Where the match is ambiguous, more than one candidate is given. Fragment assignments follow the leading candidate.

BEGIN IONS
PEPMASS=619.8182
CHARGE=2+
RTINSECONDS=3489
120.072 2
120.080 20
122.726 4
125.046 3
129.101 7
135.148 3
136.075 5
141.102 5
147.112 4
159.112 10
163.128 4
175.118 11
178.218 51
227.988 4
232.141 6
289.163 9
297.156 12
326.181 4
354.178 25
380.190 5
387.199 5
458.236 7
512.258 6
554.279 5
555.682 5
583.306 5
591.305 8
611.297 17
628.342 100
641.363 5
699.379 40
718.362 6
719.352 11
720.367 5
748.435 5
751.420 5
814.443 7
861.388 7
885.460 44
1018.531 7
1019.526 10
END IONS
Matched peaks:
175.118 → y1 +R
289.163 → y2 +N
628.342 → y5 +PLE
699.379 → y6 +A
885.460 → y7 +W
354.178 → b2 +[-17.0265]-QK[+114.0429]
611.297 → b4 +WA
326.181 → a2
512.258 → a3
Leading candidate: [-17.0265]-QK[+114.0429]WAPLENR
Chance of being right: 99%
Modified residues: cyclisation to pyroglutamate on the N-terminus and a diglycine remnant of ubiquitin on K2 | Formula: C55H83N17O16 | Mass error: +1.2 ppm | Share of listed intensity explained: 51% | Organism: Homo sapiens

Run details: Material from Homo sapiens was analysed. The sample: strain: HEK293T; material: cells; genotype: mysterin RING finger mutant (H4014N) overexpression; extract: K-ε-GG ubiquitin remnant peptide enrichment. Enzymatic digestion was performed using trypsin. Instrument and fragmentation method: Orbitrap Fusion Lumos, HCD.